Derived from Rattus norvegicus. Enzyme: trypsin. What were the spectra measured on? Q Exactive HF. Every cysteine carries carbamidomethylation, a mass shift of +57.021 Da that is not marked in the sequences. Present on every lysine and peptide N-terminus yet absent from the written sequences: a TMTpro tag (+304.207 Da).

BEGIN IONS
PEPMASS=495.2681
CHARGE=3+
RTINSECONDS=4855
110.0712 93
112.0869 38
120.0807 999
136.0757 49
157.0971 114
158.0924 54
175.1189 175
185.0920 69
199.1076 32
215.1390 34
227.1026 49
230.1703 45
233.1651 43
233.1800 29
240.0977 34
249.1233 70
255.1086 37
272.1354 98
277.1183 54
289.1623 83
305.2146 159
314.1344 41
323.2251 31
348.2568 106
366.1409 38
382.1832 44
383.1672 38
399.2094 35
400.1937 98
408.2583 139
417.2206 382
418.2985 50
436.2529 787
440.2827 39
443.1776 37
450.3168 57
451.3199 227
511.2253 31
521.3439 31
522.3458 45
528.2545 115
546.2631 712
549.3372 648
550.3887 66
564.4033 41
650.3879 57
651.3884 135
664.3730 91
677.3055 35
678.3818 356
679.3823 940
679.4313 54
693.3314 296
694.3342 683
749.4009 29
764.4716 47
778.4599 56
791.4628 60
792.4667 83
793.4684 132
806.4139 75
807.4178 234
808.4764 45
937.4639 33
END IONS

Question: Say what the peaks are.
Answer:
m/z 175.1189: y1
m/z 289.1623: y2
m/z 417.2206: y3
m/z 546.2631: y4
m/z 693.3314: y5
m/z 806.4139: y6
m/z 436.2529: b1
m/z 549.3372: b2
m/z 678.3818: b3
m/z 791.4628: b4
m/z 158.0924: y1-NH3
m/z 272.1354: y2-NH3
m/z 399.2094: y3-H2O
m/z 400.1937: y3-NH3
m/z 528.2545: y4-H2O
m/z 408.2583: a1
m/z 521.3439: a2
m/z 650.3879: a3
m/z 249.1233: FE-CO internal
m/z 277.1183: FE internal
m/z 112.0869: immonium R-NH3
m/z 120.0807: immonium F
m/z 305.2146: whole tag

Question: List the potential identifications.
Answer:
1) MLELFEQNR (high)